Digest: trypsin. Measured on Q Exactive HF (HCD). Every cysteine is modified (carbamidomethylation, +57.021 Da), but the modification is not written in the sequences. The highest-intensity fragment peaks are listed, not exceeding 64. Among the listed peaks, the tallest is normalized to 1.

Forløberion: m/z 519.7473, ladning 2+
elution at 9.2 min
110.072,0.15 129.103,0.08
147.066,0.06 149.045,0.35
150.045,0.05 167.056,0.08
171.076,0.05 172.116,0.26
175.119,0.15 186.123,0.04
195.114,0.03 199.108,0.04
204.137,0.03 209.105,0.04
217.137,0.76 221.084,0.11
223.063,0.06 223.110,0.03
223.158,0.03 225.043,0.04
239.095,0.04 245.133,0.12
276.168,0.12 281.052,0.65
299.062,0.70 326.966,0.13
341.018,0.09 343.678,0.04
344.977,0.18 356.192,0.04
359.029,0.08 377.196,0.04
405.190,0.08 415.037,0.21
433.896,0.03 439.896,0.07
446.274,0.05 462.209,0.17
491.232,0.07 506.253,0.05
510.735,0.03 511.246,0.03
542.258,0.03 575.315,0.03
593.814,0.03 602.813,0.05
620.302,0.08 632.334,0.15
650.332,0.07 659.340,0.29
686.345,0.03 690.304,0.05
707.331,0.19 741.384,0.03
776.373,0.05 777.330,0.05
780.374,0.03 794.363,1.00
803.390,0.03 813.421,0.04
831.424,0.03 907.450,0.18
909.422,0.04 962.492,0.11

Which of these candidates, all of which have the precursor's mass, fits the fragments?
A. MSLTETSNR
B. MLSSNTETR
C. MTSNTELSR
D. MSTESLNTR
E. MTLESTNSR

Best fit: B
Matched b and y fragment ions: 3 for A, 8 for B, 3 for C, 3 for D and 3 for E.

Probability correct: 0.99
Annotation:
mz,ion
175.119,y1
217.137,a2
245.133,b2
276.168,y2
506.253,y4
620.302,y5
690.304,y6-NH3
707.331,y6
777.330,y7-NH3
794.363,y7
907.450,y8